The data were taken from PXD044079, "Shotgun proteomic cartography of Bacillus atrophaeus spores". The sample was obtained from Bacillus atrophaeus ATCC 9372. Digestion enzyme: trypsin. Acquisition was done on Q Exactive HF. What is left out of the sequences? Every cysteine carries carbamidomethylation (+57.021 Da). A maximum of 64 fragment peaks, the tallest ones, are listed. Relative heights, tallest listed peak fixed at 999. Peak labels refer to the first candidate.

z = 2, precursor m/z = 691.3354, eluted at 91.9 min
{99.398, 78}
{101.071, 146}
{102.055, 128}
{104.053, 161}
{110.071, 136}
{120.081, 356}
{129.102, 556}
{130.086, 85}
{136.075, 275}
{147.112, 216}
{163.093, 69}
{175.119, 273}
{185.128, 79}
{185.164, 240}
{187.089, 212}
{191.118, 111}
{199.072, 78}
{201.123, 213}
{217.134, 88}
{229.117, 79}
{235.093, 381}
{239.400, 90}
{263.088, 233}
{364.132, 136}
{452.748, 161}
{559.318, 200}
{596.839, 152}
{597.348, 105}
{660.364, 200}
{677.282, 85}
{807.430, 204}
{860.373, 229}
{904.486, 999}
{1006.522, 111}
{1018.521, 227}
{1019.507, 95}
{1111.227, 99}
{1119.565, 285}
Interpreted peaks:
175.12	y1
559.32	y5
660.36	y6
807.43	y7
904.49	y8
452.75	y8^2+
1018.52	y9
1119.57	y10
263.09	b2
364.13	b3
235.09	a2
201.12	internal EV-28
229.12	internal EV
102.06	Imm-E
104.05	Imm-M
120.08	Imm-F
Proposed sequence: MMTNPFTGEVVR
Assignment confidence: near certain, 99%
Other possibilities: none
Elemental formula: C59H96N16O18S2; Calculated monoisotopic mass: 1380.6530 Da; Precursor mass error: +2.4 ppm; Intensity explained: 56%; Bond coverage: 7 of 11; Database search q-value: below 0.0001